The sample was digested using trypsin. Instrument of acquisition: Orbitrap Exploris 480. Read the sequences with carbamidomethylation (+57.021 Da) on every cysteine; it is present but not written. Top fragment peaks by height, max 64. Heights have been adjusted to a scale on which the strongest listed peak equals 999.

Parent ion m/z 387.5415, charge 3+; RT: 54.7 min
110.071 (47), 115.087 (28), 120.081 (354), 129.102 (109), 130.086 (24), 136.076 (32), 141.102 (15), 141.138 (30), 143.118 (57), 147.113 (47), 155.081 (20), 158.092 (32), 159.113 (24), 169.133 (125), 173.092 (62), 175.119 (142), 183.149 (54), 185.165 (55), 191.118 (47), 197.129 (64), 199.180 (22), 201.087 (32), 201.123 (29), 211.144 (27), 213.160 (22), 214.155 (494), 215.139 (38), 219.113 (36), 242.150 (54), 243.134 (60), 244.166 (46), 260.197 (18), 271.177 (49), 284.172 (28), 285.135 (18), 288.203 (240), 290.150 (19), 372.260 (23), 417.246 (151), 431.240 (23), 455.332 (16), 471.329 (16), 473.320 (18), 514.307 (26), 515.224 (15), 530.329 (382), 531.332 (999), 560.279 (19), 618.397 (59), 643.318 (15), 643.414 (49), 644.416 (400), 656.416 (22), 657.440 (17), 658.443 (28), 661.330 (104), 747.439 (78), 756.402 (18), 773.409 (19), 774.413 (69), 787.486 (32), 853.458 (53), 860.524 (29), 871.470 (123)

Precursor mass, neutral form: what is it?
Multiplying (m/z − 1.00728) by 3 gives a neutral mass of 1159.603 Da.

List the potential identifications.
FAAPLTEFHK (0.99)

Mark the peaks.
- imm H, 110.071
- imm F, 120.081
- y1-H2O, 129.102
- y1-NH3, 130.086
- y1, 147.113
- a2, 191.118
- b2, 219.113
- y2, 284.172
- b3, 290.150
- y3, 431.240
- y4, 560.279
- y5-H2O, 643.318
- y5, 661.330
- y6-H2O, 756.402
- y6, 774.413
- y7-H2O, 853.458
- y7, 871.470